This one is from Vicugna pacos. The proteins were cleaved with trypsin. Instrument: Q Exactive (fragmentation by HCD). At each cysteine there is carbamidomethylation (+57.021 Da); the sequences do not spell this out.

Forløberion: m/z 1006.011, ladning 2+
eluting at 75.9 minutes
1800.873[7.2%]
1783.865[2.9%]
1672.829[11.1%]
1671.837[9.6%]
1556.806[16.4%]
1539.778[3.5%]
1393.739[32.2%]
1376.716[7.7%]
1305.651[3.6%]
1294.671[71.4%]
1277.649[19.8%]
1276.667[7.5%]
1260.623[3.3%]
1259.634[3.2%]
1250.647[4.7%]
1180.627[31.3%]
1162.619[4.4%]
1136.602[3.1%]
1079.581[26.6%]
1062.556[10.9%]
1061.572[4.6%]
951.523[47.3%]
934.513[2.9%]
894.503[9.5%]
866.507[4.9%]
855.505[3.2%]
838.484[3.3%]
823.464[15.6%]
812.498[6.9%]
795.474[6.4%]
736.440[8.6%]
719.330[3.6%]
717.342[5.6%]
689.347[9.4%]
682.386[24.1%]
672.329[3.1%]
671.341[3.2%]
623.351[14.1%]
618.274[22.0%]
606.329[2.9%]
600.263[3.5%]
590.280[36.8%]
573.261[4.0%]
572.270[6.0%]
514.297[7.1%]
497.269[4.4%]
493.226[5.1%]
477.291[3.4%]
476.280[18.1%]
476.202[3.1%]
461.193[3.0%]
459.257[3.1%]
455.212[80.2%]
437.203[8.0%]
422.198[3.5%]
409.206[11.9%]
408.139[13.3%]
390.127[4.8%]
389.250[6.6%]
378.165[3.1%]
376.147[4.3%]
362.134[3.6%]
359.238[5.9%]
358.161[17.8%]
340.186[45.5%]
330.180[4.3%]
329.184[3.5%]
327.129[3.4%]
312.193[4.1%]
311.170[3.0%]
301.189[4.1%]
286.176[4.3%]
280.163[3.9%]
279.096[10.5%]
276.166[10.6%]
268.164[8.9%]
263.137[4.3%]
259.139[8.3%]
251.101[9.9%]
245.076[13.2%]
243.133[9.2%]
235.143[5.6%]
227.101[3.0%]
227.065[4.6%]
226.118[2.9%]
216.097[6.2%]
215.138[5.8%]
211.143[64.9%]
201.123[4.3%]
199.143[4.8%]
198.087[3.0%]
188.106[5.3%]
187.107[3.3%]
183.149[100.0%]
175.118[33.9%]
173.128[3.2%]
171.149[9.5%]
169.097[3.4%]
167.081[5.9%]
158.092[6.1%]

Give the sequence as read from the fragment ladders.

The precursor ion (m/z 1006.011, charge 2+) has a neutral mass of 2010.007 Da.

Reading the y ions from the C-terminus, with water plus a proton (19.018) as the start:
y1 175.118: +156.100 = R
y2 276.166: +101.048 = T
y3 389.250: +113.084 = L/I
y4 476.280: +87.030 = S
y5 623.351: +147.071 = F
y7 823.464: +200.113 = perhaps L/I + S, or T + V (order unknown)
y8 894.503: +71.039 = A
y9 951.523: +57.020 = G
y10 1079.581: +128.058 = Q
y11 1180.627: +101.046 = T
y12 1294.671: +114.044 = N
y13 1393.739: +99.068 = V
y14 1556.806: +163.067 = Y
y15 1671.837: +115.031 = D
y16 1800.873: +129.036 = E
End of the y ladder to MH+: 210.14 = perhaps L/I + P (order unknown)

In the b series, reading runs from the N-terminus and begins at a proton (1.007):
b2 211.143: +210.136 = perhaps L/I + P (order unknown)
b3 340.186: +129.043 = E
b4 455.212: +115.026 = D
b5 618.274: +163.062 = Y
b6 717.342: +99.068 = V

Partial sequence: [gap 210.136]EDYVNTQGA[gap 200.113]FSLTR. Any L could be I.

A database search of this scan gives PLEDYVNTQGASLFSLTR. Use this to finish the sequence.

The gap of 210.136 is PL, calculated 210.137.
The gap of 200.113 is SL, calculated 200.116.
Whole peptide: calculated 2010.006 Da, measured 2010.007.

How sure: 99%
Assignments:
ion	m/z
a2	183.149
b4	455.212
y12	1294.671
b2	211.143
y9	951.523
b3	340.186
a5	590.280
y1	175.118
y13	1393.739
y11	1180.627
y10	1079.581
b5	618.274
y12-NH3	1277.649
y4	476.280
int. LED	358.161
y14	1556.806
y7	823.464
y5	623.351
int. EDY	408.139
int. ED	245.076
y15 isotope	1672.829
y10-NH3	1062.556
y2	276.166
int. DY	279.096
int. DY-CO	251.101
y15	1671.837
y8	894.503
a6	689.347
int. LE	243.133
y2-NH3	259.139
b4-H2O	437.203
y13-NH3	1376.716
y12-H2O	1276.667
y16	1800.873
y3	389.250
int. NT	216.097
y1-NH3	158.092
int. LT	215.138
int. YV-CO	235.143
b6	717.342
int. EDY-H2O	390.127
y10-H2O	1061.572
int. ED-H2O	227.065
y11-H2O	1162.619
int. YV	263.137
int. SL	201.123
a3	312.193
int. GASL	329.184
b5-H2O	600.263
y14-NH3	1539.778
int. SL-CO	173.128
int. DYV	378.165
y4-NH3	459.257
int. NT-H2O	198.087
y5-NH3	606.329